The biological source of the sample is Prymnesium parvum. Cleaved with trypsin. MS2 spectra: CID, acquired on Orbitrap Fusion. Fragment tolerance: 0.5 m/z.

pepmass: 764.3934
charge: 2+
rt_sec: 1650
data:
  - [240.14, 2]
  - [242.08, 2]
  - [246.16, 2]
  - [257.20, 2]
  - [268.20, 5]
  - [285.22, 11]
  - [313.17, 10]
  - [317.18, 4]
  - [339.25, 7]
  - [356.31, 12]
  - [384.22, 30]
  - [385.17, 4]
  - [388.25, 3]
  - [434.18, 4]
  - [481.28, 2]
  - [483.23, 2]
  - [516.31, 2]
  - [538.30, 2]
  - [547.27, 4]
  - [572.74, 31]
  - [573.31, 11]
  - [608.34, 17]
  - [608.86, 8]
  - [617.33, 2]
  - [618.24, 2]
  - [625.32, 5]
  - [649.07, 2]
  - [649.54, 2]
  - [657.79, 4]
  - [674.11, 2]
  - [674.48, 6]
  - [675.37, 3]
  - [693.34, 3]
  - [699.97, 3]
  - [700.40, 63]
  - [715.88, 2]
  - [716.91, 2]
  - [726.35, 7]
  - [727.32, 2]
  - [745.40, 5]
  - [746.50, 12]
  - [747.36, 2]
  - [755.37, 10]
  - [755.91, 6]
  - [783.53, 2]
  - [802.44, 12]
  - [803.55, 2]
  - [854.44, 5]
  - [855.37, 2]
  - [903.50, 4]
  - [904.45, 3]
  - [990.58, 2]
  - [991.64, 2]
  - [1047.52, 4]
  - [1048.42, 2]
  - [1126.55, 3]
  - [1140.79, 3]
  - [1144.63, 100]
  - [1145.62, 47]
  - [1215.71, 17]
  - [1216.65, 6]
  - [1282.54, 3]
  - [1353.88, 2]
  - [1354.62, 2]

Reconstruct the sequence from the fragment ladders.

The 2+ precursor at m/z 764.3934 corresponds to a neutral mass of 1526.772 Da.

y ions, from the C-terminus, starting at water plus a proton (19.018):
y2 246.16: +227.14 = a gap that may be A + R, or K/Q + V, or L/I + N (this step gives no order)
y3 317.18: +71.02 = A
y4 388.25: +71.07 = A
y5 516.31: +128.06 = K/Q
y6 617.33: +101.02 = T
y7 674.48: +57.15 = G
y8 745.40: +70.92 = A
y9 802.44: +57.04 = G
y10 903.50: +101.06 = T
y11 990.58: +87.08 = S
y12 1047.52: +56.94 = G
y13 1144.63: +97.11 = P
y14 1215.71: +71.08 = A
The last y ion falls 312.07 short of MH+, which corresponds to a mass that would fit R + R

b ladder, starting at 1.007 for a proton, read from the N-terminus:
b(n) 313.17: +312.16 = a mass that would fit R + R
b(n) 384.22: +71.05 = A
b(n) 481.28: +97.06 = P
b(n) 538.30: +57.02 = G
b(n) 625.32: +87.02 = S
b(n) 726.35: +101.03 = T
b(n) 854.44: +128.09 = a gap that may be K/Q, or A + G (this step gives no order)
b(n) 1282.54: +428.10 = a stretch that the mass alone does not identify
Gap between the last b ion and the whole peptide (MH+, less water): 227.23 = a gap that may be A + R, or K/Q + V, or L/I + N (this step gives no order)

From these steps alone: (312.16 Da)APGSTGAGT(K/Q)AA(227.14 Da).

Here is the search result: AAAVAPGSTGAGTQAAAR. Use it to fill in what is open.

- AAAV: calculated 312.180, observed 312.16
- AR: calculated 227.138, observed 227.14
Whole peptide: calculated 1526.780 Da, measured 1526.772.

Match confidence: 99%
Peak annotations:
246.16 → y2
285.22 → a4
313.17 → b4
317.18 → y3
356.31 → a5
384.22 → b5
385.17 → b5 iso1
388.25 → y4
481.28 → b6
516.31 → y5
538.30 → b7
572.74 → y13++
608.34 → y14++ or b8-NH3
617.33 → y6
625.32 → b8
657.79 → y15++
674.48 → y7
675.37 → y7 iso1
693.34 → y16++
726.35 → b9
745.40 → y8
802.44 → y9
803.55 → y9 iso1
854.44 → b11
855.37 → b11 iso1
903.50 → y10
904.45 → y10 iso1
990.58 → y11
1047.52 → y12
1048.42 → y12 iso1
1126.55 → y13-H2O
1144.63 → y13
1145.62 → y13 iso1
1215.71 → y14
1216.65 → y14 iso1
1282.54 → b16